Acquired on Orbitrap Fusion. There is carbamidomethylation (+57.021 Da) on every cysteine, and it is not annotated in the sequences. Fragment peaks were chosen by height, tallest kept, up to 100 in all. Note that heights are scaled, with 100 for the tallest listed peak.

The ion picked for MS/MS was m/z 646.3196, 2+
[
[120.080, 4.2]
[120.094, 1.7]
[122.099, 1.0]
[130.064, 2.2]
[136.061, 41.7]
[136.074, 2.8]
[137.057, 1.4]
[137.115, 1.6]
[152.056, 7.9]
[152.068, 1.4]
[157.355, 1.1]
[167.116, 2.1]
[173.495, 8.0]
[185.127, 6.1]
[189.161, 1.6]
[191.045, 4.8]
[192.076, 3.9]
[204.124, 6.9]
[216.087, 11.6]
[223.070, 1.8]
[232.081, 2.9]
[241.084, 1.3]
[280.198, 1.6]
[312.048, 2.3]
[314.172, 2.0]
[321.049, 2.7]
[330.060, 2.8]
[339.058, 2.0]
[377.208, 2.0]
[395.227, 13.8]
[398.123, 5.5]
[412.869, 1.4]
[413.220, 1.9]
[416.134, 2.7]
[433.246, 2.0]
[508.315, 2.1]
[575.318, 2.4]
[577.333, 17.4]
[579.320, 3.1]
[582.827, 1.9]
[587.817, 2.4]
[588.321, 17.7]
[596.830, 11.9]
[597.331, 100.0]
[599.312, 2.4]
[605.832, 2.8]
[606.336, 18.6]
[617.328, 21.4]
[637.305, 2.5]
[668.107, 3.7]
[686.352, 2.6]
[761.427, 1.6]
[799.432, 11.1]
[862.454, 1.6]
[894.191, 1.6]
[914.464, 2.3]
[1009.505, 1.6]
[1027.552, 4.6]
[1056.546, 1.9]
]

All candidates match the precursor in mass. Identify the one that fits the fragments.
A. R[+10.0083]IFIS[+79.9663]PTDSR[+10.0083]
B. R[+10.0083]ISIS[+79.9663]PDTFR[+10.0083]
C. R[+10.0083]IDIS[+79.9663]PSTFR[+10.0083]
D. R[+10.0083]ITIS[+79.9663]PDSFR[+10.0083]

C

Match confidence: high, 99%
Annotation: y1 185.127 | y3 433.246 | y5 617.328 | b2 280.198 | b3 395.227 | b4 508.315 | y1-H2O 167.116 | y5-H2O 599.312 | y6-H3PO4 686.352 | y7-H3PO4 799.432 | y8-H3PO4 914.464 | y9-H3PO4 1027.552 | b3-H2O 377.208 | b5-H3PO4 577.333 | b7-H3PO4 761.427 | b8-H3PO4 862.454 | b9-H3PO4 1009.505 | precursor-H3PO4^2 597.331 | precursor-H2O^2 637.305 | imm F 120.080